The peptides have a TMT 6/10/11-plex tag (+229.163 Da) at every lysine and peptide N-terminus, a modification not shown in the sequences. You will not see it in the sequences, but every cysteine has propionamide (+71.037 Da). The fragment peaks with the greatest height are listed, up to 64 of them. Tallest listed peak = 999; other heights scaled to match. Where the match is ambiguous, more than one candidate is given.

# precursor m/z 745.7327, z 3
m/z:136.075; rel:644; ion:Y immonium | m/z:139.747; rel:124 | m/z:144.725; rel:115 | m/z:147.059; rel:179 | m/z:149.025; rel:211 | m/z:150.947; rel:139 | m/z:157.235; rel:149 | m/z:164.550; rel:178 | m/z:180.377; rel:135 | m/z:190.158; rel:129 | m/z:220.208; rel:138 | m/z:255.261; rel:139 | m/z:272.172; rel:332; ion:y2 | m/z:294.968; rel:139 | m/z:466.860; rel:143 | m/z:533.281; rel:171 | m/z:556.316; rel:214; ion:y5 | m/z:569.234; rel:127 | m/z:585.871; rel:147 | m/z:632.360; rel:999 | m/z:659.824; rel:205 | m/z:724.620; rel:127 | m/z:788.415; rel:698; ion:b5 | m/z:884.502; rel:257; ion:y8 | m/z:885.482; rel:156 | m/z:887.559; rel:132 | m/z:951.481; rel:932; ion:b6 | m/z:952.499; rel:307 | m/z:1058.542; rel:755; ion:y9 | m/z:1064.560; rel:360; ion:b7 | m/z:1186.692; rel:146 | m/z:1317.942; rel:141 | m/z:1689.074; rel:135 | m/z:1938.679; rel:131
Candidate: DVLCGYLLCTNIGNIPR
Conf.: 90%
Modified residues: only the fixed ones; Formula: C95[13C]4H164N25[15N]O28S2; Calculated mass: 2234.1754 Da; Error: +0.4 ppm; Share of listed intensity explained: 46%; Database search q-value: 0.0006; Species: Mus musculus; Residues whose order the peaks leave open: D1-G5, T10-I12, G13-I15, P16-R17

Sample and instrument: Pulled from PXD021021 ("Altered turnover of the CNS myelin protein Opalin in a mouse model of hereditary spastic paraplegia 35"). Species of origin: Mus musculus. The sample: material: brain myelin; mixed conditions: wild type and FA2H knockout at 6, 13 and 17 months. The protease used was trypsin. The measurements were made on LTQ Orbitrap Velos. Processing: isotope clusters collapsed and converted to charge 1; other peaks left as measured.